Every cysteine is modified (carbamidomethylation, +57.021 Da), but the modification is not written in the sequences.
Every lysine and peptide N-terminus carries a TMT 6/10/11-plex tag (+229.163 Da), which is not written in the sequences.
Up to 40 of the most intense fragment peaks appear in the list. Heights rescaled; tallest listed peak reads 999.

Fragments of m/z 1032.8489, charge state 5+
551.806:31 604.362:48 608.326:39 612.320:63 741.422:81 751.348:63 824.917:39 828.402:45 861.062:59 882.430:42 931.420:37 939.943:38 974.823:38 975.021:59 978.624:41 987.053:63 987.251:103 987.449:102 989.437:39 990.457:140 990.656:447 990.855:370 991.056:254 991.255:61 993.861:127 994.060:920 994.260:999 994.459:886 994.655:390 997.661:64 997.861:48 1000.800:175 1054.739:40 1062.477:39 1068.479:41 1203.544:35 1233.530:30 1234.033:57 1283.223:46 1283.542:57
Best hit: ENYDKDENIS[Phospho]DDENNDDQHNNS[Phospho]DKDDDQHIHNNK
ID confidence: low
Precursor neutral mass: 5159.208 Da
Peak identities:
551.806 31 y7-NH3²⁺
604.362 48 y3
608.326 39 a3
612.320 63 b6²⁺
741.422 81 y4
751.348 63 b4
824.917 39 b10-H3PO4²⁺
828.402 45 ?
861.062 59 ?
882.430 42 b11-H3PO4²⁺
931.420 37 b11²⁺
939.943 38 b12-H3PO4²⁺
974.823 38 ?
975.021 59 ?
978.624 41 ?
987.053 63 ?
987.251 103 ?
987.449 102 ?
989.437 39 ?
990.457 140 ?
990.656 447 ?
990.855 370 ?
991.056 254 ?
991.255 61 ?
993.861 127 ?
994.060 920 ?
994.260 999 ?
994.459 886 ?
994.655 390 ?
997.661 64 ?
997.861 48 ?
1000.800 175 ?
1054.739 40 ?
1062.477 39 ?
1068.479 41 ?
1203.544 35 ?
1233.530 30 b17-H3PO4²⁺
1234.033 57 b17-H3PO4²⁺ iso1
1283.223 46 ?
1283.542 57 ?

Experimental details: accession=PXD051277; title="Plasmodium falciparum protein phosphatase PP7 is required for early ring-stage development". The sample derives from Plasmodium falciparum 3D7. Sample conditions: strain: 3D7 DiCre PP7-HA:loxP; material: schizonts (saponin-lysed parasite pellet); medium: RPMI 1640 with Albumax II in human erythrocytes; extract: SMOAC phosphopeptide enrichment, basic reversed-phase fractionation; tmt channels: vehicle (DMSO) vs rapamycin-induced PP7 disruption, 5 each; fraction: fraction 4. Peptides were generated by digestion with trypsin. Acquired on Orbitrap Eclipse with CID.